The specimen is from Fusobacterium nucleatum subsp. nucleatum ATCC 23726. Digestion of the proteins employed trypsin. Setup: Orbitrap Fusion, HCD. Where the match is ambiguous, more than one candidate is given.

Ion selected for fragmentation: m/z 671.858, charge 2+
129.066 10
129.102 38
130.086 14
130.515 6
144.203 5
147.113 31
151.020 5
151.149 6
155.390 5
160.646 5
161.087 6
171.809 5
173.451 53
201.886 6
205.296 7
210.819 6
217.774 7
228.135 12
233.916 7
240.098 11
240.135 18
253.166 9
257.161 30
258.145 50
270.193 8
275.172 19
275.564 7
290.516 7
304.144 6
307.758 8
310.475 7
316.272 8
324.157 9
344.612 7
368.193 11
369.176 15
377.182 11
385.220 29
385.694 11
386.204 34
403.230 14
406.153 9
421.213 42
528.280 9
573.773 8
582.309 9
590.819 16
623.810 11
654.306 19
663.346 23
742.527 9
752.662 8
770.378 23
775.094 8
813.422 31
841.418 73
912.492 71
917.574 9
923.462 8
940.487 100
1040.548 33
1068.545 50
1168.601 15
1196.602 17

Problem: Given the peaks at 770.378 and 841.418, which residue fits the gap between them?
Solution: The gap equals 71.040 and corresponds to alanine (A), which has a residue mass of 71.037.

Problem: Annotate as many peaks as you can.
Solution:
  940.487 b8
  841.418 b7
  912.492 a8
  258.145 y2-NH3
  1068.545 b9
  421.213 b7++
  129.102 y1-H2O
  386.204 y3-NH3
  1040.548 a9
  147.113 y1
  813.422 a7
  257.161 y2-H2O
  385.220 y3-H2O
  770.378 b6
  663.346 precursor-NH3++
  275.172 y2
  1196.602 b10
  1168.601 a10
  130.086 y1-NH3
  403.230 y3
  228.135 int VQ
  377.182 b6-NH3++
  385.694 b6++
  253.166 b2-NH3
  528.280 b4
  923.462 b8-NH3
  270.193 b2

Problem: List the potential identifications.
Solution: IREEQNAVQQK - secure, 99%

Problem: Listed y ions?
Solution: y1, y2 and y3.